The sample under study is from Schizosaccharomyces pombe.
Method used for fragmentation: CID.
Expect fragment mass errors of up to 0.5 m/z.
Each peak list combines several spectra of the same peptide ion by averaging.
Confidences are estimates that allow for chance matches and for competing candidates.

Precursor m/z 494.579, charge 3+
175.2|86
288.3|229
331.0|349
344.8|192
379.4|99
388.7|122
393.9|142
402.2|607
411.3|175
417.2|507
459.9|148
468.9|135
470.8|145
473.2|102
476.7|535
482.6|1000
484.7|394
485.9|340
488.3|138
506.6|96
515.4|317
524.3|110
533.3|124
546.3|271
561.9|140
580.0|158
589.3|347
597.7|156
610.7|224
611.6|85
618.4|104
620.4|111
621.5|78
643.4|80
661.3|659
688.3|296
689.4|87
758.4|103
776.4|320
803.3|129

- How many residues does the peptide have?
  12 amino acid residues.

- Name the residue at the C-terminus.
  Arginine, written R.

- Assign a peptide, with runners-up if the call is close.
  ELHLNVDDEEIR, probability 0.99

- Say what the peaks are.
  175.2 = y1 | 288.3 = y2 | 417.2 = y3 | 546.3 = y4 | 661.3 = y5 | 776.4 = y6 | 388.7 = y6^2 | 620.4 = y10^2 | 411.3 = b7^2 | 468.9 = b8^2 | 533.3 = b9^2 | 597.7 = b10^2 | 344.8 = b6-18^2 | 402.2 = b7-18^2 | 459.9 = b8-18^2 | 524.3 = b9-18^2

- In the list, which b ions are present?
  b7, b8, b9 and b10.

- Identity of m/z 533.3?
  The ion observed at m/z 533.3 is b9^2. It represents the first 9 residues (ELHLNVDDE), charge 2+.

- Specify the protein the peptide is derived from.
  Protein HGH1 homolog (hgh1, Q10498), residues 308 to 319.

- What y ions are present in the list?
  y1, y2, y3, y4, y5, y6 and y10.